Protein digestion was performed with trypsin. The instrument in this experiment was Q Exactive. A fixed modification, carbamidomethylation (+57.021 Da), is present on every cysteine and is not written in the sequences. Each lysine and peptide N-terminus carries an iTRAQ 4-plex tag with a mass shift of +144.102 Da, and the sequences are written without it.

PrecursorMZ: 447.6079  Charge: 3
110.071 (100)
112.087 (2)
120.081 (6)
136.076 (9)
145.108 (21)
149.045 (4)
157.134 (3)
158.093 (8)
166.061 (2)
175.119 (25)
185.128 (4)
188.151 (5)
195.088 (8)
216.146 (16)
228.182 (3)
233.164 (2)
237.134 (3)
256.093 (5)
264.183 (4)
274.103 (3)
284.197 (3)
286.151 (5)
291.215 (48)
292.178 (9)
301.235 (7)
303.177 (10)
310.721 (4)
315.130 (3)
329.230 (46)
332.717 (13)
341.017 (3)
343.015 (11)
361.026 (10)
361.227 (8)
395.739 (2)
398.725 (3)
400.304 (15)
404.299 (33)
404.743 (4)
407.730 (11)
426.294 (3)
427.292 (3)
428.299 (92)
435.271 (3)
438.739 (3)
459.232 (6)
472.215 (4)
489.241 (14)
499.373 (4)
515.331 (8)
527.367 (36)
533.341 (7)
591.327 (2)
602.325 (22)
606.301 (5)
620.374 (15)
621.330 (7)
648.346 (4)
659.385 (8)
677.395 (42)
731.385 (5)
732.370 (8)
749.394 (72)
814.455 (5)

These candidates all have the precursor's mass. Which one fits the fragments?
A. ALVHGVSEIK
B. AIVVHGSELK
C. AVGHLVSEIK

(B)

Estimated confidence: confident, 99%
Marked peaks: y1 = 291.215; y2 = 404.299; y3 = 533.341; y4 = 620.374; y5 = 677.395; y6 = 814.455; y6^2 = 407.730; b1 = 216.146; b2 = 329.230; b3 = 428.299; b4 = 527.367; b5^2 = 332.717; b6^2 = 361.227; b7^2 = 404.743; y3-18 = 515.331; y5-18 = 659.385; y6-18^2 = 398.725; b7-18^2 = 395.739; a1 = 188.151; a2 = 301.235; a3 = 400.304; a4 = 499.373; internal HG = 195.088; internal VH = 237.134; internal GSE-18 = 256.093; internal GSE = 274.103; imm(H) = 110.071; intact tag = 145.108